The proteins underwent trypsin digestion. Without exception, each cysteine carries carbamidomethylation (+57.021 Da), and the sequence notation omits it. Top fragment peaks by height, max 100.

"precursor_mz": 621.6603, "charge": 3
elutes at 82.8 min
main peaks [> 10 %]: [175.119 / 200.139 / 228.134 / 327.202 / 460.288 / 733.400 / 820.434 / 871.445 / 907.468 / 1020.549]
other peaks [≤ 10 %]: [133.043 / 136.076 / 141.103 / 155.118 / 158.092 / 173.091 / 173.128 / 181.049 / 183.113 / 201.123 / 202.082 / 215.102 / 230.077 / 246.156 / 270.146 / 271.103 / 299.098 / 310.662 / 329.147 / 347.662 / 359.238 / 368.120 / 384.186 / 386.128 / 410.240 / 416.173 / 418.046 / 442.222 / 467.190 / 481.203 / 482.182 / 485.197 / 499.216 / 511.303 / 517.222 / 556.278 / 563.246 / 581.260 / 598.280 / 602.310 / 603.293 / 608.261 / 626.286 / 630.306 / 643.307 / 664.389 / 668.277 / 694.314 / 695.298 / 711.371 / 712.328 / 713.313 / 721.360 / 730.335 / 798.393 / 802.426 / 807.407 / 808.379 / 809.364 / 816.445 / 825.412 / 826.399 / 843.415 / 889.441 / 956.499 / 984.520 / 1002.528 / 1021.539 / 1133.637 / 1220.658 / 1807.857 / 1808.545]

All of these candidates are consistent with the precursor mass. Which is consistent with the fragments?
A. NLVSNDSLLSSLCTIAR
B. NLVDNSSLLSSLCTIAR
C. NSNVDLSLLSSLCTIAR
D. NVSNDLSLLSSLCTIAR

Answer B: NLVDNSSLLSSLCTIAR.

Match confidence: very strong
Annotated peaks: 907.468 [y8]; 200.139 [a2]; 820.434 [y7]; 1020.549 [y9]; 733.400 [y6]; 228.134 [b2]; 460.288 [y4]; 175.119 [y1]; 327.202 [b3]; 712.328 [b7-H2O]; 246.156 [y2]; 826.399 [b8-NH3]; 183.113 [int(SL-H2O)]; 825.412 [b8-H2O]; 1133.637 [y10]; 359.238 [y3]; 1002.528 [y9-H2O]; 173.128 [int(SL-CO)]; 843.415 [b8]; 889.441 [y8-H2O]; 730.335 [b7]; 1220.658 [y11]; 201.123 [int(SL)]; 711.371 [y13++]; 643.307 [b6]; 603.293 [y5-NH3]; 802.426 [y7-H2O]; 230.077 [int(DN)]; 202.082 [int(NS)]; 133.043 [C(cam) immonium]; 713.313 [b7-NH3]; 310.662 [y5++]; 556.278 [b5]; 602.310 [y5-H2O]; 215.102 [int(VD)]; 956.499 [b9]; 442.222 [b4]; 626.286 [b6-NH3]; 158.092 [y1-NH3]; 329.147 [int(VDN)]